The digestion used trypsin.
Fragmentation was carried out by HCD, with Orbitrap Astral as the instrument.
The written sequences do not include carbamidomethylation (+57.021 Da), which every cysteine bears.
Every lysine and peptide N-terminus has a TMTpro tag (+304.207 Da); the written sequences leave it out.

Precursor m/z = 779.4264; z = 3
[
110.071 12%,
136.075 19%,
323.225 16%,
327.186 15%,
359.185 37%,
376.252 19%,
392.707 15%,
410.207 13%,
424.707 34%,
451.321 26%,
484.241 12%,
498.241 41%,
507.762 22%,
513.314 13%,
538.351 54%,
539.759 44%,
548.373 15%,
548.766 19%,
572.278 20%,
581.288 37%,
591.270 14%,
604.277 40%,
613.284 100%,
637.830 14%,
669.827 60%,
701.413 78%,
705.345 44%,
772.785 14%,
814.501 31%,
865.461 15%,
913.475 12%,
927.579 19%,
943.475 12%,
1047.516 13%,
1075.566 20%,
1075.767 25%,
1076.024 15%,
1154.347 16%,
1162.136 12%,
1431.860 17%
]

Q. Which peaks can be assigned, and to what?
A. y1 +K = 451.321, y2 +S = 538.351, y3 +Y = 701.413, y4 +L = 814.501, y5 +I = 927.579, b1 +A = 376.252, b2 +H = 513.314, b4²⁺ +M[+15.9949]G = 359.185, b5²⁺ +M = 424.707, b6²⁺ +F = 498.241, b7²⁺ +T = 548.766, b8²⁺ +E = 613.284, b9²⁺ +L = 669.827, b10²⁺ +A = 705.345, b14²⁺ = 943.475, b7-H2O²⁺ = 539.759, b8-H2O²⁺ = 604.277, Imm-H = 110.071, Imm-Y = 136.075

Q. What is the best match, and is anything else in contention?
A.
- AHM[+15.9949]GMFTELAILYSK, very likely
- AHMGM[+15.9949]FTELAILYSK, long shot

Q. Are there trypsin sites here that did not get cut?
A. It has none.

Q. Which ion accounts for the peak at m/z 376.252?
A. m/z 376.252, ion b1, the first residue (A), charge 1+.